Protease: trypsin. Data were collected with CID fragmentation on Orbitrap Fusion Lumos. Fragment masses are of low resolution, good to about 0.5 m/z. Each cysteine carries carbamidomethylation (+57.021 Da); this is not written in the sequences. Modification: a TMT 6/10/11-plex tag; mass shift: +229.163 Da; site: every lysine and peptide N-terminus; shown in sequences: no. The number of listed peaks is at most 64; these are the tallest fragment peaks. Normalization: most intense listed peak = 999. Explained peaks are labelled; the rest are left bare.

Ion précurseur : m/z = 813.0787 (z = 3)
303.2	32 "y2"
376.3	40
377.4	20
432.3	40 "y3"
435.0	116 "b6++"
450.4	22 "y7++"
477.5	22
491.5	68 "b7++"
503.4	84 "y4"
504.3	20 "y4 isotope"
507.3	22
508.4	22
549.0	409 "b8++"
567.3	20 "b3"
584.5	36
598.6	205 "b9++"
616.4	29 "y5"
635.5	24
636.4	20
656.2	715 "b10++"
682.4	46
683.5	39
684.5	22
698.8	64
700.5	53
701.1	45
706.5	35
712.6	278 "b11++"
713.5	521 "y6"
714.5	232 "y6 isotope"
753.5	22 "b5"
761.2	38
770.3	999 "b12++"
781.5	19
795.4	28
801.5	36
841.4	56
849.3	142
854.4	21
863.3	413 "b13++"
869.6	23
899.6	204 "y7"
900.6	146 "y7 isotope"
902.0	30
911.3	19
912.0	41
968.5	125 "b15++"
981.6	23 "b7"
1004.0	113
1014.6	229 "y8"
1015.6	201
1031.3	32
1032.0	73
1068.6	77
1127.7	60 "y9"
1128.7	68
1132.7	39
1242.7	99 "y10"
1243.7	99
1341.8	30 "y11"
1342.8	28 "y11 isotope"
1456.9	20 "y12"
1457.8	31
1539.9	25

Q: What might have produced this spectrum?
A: AEHSVDIDVDIDWPIAEQR [99%]

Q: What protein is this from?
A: N-acylneuraminate cytidylyltransferase (CMAS, Q8NFW8), residues 242 to 260.

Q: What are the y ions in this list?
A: y2, y3, y4, y5, y6, y7, y8, y9, y10, y11 and y12.

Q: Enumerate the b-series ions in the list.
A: b3, b5, b6, b7, b8, b9, b10, b11, b12, b13 and b15.

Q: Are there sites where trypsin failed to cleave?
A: No missed sites.